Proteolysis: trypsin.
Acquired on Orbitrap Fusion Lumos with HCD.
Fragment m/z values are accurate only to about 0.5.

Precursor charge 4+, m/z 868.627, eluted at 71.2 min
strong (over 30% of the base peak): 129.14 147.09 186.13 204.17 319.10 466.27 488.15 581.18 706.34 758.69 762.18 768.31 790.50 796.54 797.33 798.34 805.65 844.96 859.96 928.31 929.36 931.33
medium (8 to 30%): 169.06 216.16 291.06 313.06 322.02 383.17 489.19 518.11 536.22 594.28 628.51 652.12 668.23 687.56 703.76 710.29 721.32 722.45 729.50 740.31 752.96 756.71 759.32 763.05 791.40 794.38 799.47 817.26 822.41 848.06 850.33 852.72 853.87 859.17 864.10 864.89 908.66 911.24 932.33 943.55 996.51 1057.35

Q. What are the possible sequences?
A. GQEKDEEDLDSKPDTKGEDNAIEMSEDFDGK, probability 0.99

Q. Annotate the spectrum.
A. 147.09 -> y1, 204.17 -> y2, 319.10 -> y3, 466.27 -> y4, 581.18 -> y5, 710.29 -> y6, 797.33 -> y7, 928.31 -> y8, 1057.35 -> y9, 943.55 -> y17 2+, 931.33 -> b8, 908.66 -> b16 2+, 706.34 -> b19 3+, 768.31 -> b21 3+, 805.65 -> b22 3+, 129.14 -> y1-H2O, 169.06 -> b2-NH3, 186.13 -> b2 or y2-H2O, 864.10 -> parent-H2O 4+, 798.34 -> y7 isotope, 929.36 -> y8 isotope, 932.33 -> b8 isotope